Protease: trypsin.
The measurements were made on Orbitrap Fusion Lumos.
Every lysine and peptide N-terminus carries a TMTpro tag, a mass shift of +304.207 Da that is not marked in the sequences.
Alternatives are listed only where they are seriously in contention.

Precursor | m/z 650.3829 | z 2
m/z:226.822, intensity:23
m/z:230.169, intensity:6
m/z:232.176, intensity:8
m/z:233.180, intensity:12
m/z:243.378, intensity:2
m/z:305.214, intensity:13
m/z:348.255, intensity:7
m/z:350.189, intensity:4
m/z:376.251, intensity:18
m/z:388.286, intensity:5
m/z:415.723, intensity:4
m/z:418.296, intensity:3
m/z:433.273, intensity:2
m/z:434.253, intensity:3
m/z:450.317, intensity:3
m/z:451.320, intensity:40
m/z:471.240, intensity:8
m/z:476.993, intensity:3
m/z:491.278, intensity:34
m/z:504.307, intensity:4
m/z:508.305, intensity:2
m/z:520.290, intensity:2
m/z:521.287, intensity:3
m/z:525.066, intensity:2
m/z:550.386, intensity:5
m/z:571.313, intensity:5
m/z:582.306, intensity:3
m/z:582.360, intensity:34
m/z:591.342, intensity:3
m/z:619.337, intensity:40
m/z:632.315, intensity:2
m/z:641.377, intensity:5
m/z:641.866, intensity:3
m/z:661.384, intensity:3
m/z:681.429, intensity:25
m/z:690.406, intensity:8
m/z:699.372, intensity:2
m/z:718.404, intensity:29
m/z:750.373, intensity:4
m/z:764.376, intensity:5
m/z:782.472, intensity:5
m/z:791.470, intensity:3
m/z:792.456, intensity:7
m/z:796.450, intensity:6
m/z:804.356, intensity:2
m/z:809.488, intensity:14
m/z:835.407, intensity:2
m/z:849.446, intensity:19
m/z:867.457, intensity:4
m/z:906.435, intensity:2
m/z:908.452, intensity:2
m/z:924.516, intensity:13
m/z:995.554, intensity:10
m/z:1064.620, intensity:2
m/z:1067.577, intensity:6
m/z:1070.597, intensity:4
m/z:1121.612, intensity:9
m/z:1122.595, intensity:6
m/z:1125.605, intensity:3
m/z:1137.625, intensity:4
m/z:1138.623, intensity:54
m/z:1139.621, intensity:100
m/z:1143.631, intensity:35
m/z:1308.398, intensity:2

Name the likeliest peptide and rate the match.
AGAN[Deamidated]MVK [near certain, 99%]

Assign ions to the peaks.
y1 451.320, y2 550.386, y3 681.429, y4 796.450, y5++ 434.253, y6 924.516, b1 376.251, b2 433.273, b3 504.307, b4 619.337, b5 750.373, b6 849.446, a1 348.255, a4 591.342, precursor-H2O++ 641.377, precursor-NH3++ 641.866, intact tag 305.214

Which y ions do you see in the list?
y1, y2, y3, y4, y5 and y6.

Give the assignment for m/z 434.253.
The signal at m/z 434.253 is annotated y5++: the last 5 residues (ANMVK), charge 2+.